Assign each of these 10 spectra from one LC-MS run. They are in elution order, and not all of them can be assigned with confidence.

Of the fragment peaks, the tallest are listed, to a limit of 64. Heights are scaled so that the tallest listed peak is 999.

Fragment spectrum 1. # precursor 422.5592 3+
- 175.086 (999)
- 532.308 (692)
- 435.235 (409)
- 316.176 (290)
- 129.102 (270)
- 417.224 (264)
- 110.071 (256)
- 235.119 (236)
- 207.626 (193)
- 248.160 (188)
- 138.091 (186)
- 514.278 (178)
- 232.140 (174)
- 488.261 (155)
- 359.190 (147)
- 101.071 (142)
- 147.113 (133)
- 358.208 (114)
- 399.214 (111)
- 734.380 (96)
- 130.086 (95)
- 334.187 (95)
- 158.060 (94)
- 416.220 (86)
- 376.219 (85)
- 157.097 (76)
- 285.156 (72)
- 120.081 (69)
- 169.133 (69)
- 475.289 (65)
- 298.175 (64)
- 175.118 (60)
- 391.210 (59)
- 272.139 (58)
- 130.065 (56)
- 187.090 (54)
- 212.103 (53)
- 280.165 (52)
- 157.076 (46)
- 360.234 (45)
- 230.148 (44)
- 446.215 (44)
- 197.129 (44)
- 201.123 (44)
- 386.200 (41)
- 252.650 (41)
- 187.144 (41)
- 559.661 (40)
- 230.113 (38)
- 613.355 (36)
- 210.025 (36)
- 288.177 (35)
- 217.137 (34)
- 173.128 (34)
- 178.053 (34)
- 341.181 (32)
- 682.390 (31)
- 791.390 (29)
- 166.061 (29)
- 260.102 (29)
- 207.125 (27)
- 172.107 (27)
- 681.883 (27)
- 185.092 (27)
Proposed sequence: HPVTPW(+15.99)GVQTK
Match probability: 90%
Not ruled out: none close
Matched intensity: 61%
Ions assigned: 101.071 (Q immonium) | 110.071 (H immonium) | 129.102 (y1-H2O) | 130.086 (y1-NH3) | 147.113 (y1) | 157.097 (internal-GV) | 169.133 (internal-PV-CO) | 173.128 (internal-VT-CO) | 197.129 (internal-PV) | 201.123 (internal-VT) | 207.125 (a2) | 212.103 (internal-QT-H2O) | 230.113 (internal-QT) | 230.148 (y2-H2O) | 235.119 (b2) | 248.160 (y2) | 260.102 (internal-W(+15.99)G) | 280.165 (internal-PVT-H2O) | 285.156 (internal-GVQ) | 298.175 (internal-PVT) | 316.176 (b3-H2O) | 334.187 (b3) | 358.208 (y3-H2O) | 359.190 (y3-NH3) | 376.219 (y3) | 386.200 (internal-GVQT) | 416.220 (y7++) | 417.224 (b4-H2O) | 435.235 (b4) | 475.289 (y4) | 514.278 (b5-H2O) | 532.308 (y5) | 734.380 (y6) | 791.390 (b7)

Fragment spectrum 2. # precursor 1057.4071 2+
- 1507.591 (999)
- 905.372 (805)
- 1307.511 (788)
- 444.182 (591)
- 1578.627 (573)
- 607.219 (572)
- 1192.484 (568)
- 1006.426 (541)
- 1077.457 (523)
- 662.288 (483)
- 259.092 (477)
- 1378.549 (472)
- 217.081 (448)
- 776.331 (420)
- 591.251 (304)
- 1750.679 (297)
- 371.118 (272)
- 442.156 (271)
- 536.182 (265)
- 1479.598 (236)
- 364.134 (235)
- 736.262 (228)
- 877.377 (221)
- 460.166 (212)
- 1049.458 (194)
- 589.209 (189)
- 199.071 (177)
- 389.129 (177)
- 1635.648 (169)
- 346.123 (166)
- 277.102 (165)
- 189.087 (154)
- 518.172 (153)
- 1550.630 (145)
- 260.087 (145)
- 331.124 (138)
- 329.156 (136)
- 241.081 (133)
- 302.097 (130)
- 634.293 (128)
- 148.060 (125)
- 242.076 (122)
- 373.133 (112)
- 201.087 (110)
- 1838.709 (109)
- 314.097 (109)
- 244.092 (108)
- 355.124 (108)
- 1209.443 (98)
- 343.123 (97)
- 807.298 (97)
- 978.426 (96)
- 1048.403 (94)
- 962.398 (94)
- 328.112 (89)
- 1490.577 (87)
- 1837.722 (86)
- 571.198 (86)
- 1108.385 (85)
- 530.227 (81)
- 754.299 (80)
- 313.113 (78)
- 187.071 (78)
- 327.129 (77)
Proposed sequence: (+57.02)-RDDFANETADDAEAGDSEE
Match probability: 65%
Not ruled out: RD(+57.02)DFANETADDAEAGDSEE, probability 5%
Ions assigned (best match): 148.060 (y1) | 187.071 (internal-AD) | 189.087 (internal-SE-CO) | 199.071 (internal-SE-H2O) | 201.087 (internal-AE) | 217.081 (internal-SE) | 242.076 (internal-GDS-H2O) | 244.092 (internal-NE) | 259.092 (y2-H2O) | 260.087 (internal-GDS) | 277.102 (y2) | 302.097 (internal-ADD) | 329.156 (b2) | 331.124 (internal-AGDS) | 346.123 (y3-H2O) | 364.134 (y3) | 373.133 (internal-ADDA) | 389.129 (internal-GDSE) | 444.182 (b3) | 518.172 (y5-H2O) | 530.227 (b9-H2O++) | 536.182 (y5) | 589.209 (y6-H2O) | 591.251 (b4) | 607.219 (y6) | 634.293 (a5) | 662.288 (b5) | 736.262 (y7) | 754.299 (b13++) | 776.331 (b6) | 807.298 (y8) | 877.377 (a7) | 905.372 (b7) | 978.426 (a8) | 1006.426 (b8) | 1048.403 (prec-H2O++) | 1049.458 (a9) | 1077.457 (b9) | 1108.385 (y11) | 1192.484 (b10) | 1209.443 (y12) | 1307.511 (b11) | 1378.549 (b12) | 1479.598 (a13) | 1507.591 (b13) | 1550.630 (a14) | 1578.627 (b14) | 1635.648 (b15) | 1750.679 (b16) | 1837.722 (b17)

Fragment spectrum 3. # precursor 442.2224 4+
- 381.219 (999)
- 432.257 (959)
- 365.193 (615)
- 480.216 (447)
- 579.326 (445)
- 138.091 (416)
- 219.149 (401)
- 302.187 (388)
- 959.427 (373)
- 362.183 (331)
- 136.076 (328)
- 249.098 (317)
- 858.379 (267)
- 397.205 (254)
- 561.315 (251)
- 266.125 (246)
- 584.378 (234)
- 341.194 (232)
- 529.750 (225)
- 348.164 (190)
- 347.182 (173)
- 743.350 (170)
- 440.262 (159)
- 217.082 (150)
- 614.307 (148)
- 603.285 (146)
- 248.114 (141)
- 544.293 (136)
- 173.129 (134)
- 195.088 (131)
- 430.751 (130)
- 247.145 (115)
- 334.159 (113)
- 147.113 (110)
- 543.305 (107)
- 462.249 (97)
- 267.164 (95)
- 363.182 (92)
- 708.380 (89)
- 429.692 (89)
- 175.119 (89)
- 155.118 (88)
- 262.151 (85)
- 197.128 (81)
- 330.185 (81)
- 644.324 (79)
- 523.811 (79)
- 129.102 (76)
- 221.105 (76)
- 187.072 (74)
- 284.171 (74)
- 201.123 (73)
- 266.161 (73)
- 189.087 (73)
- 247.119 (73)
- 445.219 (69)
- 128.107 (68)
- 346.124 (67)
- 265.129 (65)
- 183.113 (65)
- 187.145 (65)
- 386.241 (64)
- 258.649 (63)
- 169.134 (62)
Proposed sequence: QHVPVFVSDEM(+57.02)VGHK
Match probability: 45%
Not ruled out: QHVPVFVSDE(+57.02)MVGHK, probability 15%; QHVPVFVSD(+57.02)EMVGHK, probability 15%
Ions assigned (best match): 129.102 (y1-H2O) | 147.113 (y1) | 248.114 (b2-H2O) | 249.098 (b2-NH3) | 266.125 (b2) | 266.161 (y2-H2O) | 284.171 (y2) | 341.194 (y3) | 347.182 (b3-H2O) | 348.164 (b3-NH3) | 365.193 (b3) | 440.262 (y4) | 445.219 (b4-NH3) | 462.249 (b4) | 480.216 (y8++) | 529.750 (y9++) | 543.305 (b5-H2O) | 544.293 (b5-NH3) | 561.315 (b5) | 603.285 (y10++) | 708.380 (b6) | 959.427 (y8)

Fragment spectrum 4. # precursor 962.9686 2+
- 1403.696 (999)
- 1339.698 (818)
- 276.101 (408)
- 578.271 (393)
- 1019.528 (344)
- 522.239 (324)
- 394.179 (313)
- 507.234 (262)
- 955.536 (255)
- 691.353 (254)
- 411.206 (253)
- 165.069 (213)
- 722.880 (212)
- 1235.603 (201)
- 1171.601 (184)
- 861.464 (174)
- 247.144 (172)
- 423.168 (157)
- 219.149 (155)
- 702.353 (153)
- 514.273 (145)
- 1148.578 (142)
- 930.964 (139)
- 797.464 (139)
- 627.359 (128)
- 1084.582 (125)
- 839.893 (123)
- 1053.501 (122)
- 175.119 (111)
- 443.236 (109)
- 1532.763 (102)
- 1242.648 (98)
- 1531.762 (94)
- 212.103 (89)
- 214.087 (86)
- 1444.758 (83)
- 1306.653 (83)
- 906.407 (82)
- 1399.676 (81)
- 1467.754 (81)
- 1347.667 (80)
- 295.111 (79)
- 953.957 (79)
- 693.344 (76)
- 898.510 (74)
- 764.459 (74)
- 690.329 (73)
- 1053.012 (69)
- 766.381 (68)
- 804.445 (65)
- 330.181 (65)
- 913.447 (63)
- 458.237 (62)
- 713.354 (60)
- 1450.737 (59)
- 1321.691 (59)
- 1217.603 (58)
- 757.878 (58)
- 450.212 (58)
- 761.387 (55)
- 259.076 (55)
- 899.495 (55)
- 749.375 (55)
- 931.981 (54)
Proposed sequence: unknown

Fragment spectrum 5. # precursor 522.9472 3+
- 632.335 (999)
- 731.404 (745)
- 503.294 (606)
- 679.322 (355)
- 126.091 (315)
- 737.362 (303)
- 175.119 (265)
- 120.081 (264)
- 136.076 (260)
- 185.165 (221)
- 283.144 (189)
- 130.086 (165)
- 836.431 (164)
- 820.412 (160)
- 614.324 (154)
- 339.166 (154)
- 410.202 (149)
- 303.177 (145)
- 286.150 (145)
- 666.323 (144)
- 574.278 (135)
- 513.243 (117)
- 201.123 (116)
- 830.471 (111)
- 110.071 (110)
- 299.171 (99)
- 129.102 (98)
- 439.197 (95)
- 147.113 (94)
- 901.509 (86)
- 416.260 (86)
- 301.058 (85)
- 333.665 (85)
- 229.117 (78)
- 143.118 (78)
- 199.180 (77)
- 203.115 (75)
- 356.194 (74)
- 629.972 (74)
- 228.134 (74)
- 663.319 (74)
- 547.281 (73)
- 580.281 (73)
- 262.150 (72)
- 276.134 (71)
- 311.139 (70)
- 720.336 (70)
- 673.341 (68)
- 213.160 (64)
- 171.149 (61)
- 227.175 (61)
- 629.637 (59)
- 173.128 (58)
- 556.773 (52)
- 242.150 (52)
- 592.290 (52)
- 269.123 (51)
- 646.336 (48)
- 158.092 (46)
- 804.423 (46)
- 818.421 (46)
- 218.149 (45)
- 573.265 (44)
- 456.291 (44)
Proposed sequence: YFQGK(+42.01)AVVESIQR
Match probability: 90%
Not ruled out: none close
Matched intensity: 68%
Ions assigned: 120.081 (F immonium) | 126.091 (K(ac)-NH3 immonium) | 136.076 (Y immonium) | 143.118 (K(ac) immonium) | 158.092 (y1-NH3) | 173.128 (internal-SI-CO) | 175.119 (y1) | 201.123 (internal-SI) | 228.134 (internal-GK(+42.01)) | 229.117 (internal-VE) | 242.150 (internal-K(+42.01)A) | 276.134 (internal-FQ) | 283.144 (a2) | 286.150 (y2-NH3) | 299.171 (internal-GK(+42.01)A) | 303.177 (y2) | 311.139 (b2) | 333.665 (b5++) | 356.194 (internal-QGK(+42.01)) | 410.202 (b7-NH3++) | 416.260 (y3) | 439.197 (b3) | 503.294 (y4) | 614.324 (y5-H2O) | 632.335 (y5) | 666.323 (b5) | 720.336 (b6-NH3) | 731.404 (y6) | 737.362 (b6) | 818.421 (b7-H2O) | 830.471 (y7) | 836.431 (b7) | 901.509 (y8)

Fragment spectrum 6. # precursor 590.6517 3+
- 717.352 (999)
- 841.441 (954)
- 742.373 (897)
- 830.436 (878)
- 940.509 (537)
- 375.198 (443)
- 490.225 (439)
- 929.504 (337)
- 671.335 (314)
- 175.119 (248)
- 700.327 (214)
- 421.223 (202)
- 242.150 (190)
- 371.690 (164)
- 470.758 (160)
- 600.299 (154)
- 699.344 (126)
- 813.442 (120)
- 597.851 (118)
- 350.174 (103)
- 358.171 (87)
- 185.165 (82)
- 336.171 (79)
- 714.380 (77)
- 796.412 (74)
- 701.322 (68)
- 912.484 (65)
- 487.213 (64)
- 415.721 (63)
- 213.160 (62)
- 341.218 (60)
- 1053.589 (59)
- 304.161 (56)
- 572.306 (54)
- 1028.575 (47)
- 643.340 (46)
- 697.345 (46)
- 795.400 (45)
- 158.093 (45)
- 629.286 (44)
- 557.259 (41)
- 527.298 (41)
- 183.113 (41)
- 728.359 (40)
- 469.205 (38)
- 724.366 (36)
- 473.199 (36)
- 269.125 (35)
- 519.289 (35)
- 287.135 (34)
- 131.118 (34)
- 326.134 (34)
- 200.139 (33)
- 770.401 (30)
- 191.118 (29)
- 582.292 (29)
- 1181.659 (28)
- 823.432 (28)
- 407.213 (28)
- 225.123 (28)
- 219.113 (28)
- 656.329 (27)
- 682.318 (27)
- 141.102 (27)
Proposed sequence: (+57.02)-KGDEIAAVVLQVDAER
Match probability: 25%
Not ruled out: K(+57.02)GDEIAAVVLQVDAER, probability 25%; KGDE(+57.02)IAAVVLQVDAER, probability 10%; KGD(+57.02)EIAAVVLQVDAER, probability 10%
Ions assigned (best match): 158.093 (y1-NH3) | 175.119 (y1) | 185.165 (internal-VL-CO) | 213.160 (internal-VL) | 242.150 (internal-LQ) | 287.135 (y2-NH3) | 304.161 (y2) | 336.171 (b6++) | 341.218 (internal-VLQ) | 350.174 (y6-H2O++) | 358.171 (b3) | 371.690 (b7++) | 375.198 (y3) | 415.721 (y7++) | 421.223 (b8++) | 469.205 (b4-H2O) | 470.758 (b9++) | 473.199 (y4-NH3) | 487.213 (b4) | 490.225 (y4) | 527.298 (b10++) | 572.306 (a5) | 582.292 (b5-H2O) | 600.299 (b5) | 643.340 (a6) | 671.335 (b6) | 699.344 (y6-H2O) | 700.327 (y6-NH3) | 714.380 (a7) | 717.352 (y6) | 724.366 (b7-H2O) | 742.373 (b7) | 813.442 (a8) | 823.432 (b8-H2O) | 830.436 (y7) | 841.441 (b8) | 912.484 (y8-NH3) | 929.504 (y8) | 940.509 (b9) | 1028.575 (y9) | 1053.589 (b10) | 1181.659 (b11)

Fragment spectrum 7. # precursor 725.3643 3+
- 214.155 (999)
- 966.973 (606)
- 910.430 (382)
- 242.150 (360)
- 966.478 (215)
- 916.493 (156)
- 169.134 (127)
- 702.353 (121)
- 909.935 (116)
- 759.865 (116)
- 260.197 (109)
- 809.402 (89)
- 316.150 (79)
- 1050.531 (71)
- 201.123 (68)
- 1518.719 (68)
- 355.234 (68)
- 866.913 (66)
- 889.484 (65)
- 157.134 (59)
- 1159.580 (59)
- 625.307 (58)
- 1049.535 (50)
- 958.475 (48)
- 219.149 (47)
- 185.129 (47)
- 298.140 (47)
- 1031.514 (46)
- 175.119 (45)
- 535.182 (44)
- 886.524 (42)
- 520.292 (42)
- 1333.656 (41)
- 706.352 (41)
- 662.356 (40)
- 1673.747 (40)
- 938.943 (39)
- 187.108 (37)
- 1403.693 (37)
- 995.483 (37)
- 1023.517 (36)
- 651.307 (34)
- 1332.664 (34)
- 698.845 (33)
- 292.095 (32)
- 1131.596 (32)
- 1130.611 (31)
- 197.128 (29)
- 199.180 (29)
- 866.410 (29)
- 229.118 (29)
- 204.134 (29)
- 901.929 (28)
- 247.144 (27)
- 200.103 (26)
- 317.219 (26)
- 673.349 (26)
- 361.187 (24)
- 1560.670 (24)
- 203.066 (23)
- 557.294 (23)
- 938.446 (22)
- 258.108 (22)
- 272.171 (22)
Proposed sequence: LAGLASAADDVKDDQSQIDIK at M+1
Match probability: 50%
Not ruled out: none close
Ions assigned: 157.134 (a2) | 185.129 (b2) | 201.123 (internal-ID-CO) | 214.155 (a3) | 229.118 (internal-ID) | 242.150 (b3) | 258.108 (internal-AAD) | 260.197 (y2) | 355.234 (b4) | 702.353 (y12++) | 759.865 (y13++) | 909.935 (y17++) | 910.430 (y17++ iso1) | 966.478 (y18++) | 966.973 (y18++ iso1) | 1403.693 (y12) | 1518.719 (y13)

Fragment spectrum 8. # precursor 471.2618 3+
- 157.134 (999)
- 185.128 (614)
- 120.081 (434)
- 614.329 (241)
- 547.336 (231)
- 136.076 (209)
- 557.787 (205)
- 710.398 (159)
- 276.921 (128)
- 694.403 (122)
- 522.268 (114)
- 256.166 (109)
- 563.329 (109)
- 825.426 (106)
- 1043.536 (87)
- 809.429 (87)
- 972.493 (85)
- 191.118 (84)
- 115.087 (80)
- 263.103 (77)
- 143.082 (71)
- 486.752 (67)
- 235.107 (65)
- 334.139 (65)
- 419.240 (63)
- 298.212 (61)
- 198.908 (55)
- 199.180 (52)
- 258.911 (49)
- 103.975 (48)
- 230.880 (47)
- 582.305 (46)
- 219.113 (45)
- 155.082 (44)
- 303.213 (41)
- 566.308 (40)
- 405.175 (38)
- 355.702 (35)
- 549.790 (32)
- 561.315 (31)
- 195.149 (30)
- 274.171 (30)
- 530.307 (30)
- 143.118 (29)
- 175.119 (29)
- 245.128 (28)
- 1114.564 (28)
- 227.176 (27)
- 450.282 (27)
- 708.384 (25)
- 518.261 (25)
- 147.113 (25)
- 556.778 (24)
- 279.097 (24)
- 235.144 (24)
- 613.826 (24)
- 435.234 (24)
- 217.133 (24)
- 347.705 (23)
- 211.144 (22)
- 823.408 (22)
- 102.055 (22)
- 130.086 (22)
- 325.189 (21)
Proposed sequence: none found

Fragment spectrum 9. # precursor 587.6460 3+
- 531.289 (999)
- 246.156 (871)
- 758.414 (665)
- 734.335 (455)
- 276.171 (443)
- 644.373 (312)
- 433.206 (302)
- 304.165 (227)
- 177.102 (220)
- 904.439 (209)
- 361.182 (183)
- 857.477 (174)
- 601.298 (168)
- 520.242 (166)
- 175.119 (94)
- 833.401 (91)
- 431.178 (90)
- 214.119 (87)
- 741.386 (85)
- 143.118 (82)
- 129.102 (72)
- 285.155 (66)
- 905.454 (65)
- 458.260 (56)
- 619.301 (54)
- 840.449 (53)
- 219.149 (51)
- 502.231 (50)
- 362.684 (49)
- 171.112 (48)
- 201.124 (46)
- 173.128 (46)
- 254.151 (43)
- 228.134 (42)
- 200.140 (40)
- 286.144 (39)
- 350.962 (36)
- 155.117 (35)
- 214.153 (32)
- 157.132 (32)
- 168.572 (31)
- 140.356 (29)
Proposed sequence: (+57.02)-FVESVDVAVNLGIDAR
Match probability: 75%
Not ruled out: none close
Ions assigned: 143.118 (internal-VA-CO) | 171.112 (internal-VA) | 175.119 (y1) | 177.102 (a1) | 200.140 (internal-NL-CO) | 214.119 (internal-VN) | 228.134 (internal-NL) | 246.156 (y2) | 276.171 (a2) | 285.155 (internal-AVN) | 304.165 (b2) | 361.182 (y3) | 431.178 (internal-ESVD) | 433.206 (b3) | 502.231 (b4-H2O) | 520.242 (b4) | 531.289 (y5) | 601.298 (b5-H2O) | 619.301 (b5) | 644.373 (y6) | 734.335 (b6) | 741.386 (y7-NH3) | 758.414 (y7) | 833.401 (b7) | 840.449 (y8-NH3) | 857.477 (y8) | 904.439 (b8)

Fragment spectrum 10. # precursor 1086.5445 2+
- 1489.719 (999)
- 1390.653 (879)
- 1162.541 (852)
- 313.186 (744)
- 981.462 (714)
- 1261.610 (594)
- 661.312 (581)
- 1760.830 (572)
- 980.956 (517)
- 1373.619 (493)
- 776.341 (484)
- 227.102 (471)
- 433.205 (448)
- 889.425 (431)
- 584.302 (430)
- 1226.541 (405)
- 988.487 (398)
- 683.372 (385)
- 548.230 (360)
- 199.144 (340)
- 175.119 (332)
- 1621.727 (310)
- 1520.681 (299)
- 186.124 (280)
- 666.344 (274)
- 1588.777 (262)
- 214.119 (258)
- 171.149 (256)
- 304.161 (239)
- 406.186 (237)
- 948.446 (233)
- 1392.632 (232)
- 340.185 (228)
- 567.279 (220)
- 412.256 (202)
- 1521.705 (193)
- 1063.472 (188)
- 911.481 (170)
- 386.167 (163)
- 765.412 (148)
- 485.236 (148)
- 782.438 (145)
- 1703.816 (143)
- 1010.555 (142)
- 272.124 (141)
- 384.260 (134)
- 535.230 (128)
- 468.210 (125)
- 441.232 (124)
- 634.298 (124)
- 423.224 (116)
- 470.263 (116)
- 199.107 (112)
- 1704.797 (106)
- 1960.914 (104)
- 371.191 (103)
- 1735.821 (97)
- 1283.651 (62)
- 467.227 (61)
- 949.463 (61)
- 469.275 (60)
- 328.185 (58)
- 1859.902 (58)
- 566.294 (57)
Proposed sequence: VVTVN(-17.03)DVVEVM(+15.99)VLDIDEER
Match probability: 65%
Not ruled out: none close
Ions assigned: 171.149 (a2) | 175.119 (y1) | 199.144 (b2) | 304.161 (y2) | 328.185 (internal-VVE) | 433.205 (y3) | 548.230 (y4) | 661.312 (y5) | 776.341 (y6) | 889.425 (y7) | 988.487 (y8) | 1283.651 (b12)

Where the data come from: Recorded for this sample: method: data-dependent acquisition. Digestion protease: trypsin. Fragmentation was carried out by HCD.